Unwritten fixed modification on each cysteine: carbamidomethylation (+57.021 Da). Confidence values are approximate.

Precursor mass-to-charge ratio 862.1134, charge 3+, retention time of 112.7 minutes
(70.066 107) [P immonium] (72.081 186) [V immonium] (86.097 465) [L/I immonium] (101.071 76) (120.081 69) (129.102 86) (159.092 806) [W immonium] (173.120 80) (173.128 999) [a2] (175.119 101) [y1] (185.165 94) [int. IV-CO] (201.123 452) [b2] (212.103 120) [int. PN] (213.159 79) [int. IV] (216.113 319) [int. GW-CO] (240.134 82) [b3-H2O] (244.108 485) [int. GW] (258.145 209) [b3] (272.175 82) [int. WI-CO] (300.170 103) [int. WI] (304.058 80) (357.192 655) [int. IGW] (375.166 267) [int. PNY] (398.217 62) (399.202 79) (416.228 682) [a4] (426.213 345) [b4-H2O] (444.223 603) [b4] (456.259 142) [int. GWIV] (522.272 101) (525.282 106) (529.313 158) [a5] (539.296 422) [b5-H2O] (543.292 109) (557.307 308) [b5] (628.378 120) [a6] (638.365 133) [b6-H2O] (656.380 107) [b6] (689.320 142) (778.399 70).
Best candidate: SIGWIVPNYPLAPNCEKDEILR (0.90)
Calculated monoisotopic mass: 2583.3155 Da; Error: +1.1 ppm; Backbone bonds with an ion: 6 of 21; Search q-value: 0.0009; Protein: Glutamate decarboxylase (CNAG_05260, J9VJW5); Location: 466-487; Precursor neutral mass: 2583.318 Da; Residues whose order the peaks leave open: S1-I2, P7-L21

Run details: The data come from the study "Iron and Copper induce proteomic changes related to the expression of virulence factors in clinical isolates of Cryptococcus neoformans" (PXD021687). The sample was obtained from Cryptococcus neoformans VNI. Conditions of this sample: strain: clinical isolate 2807 (VNI); material: cytoplasmic protein extract of yeast cells; medium: minimal medium. The peptides result from digestion with trypsin. Run on Q Exactive HF.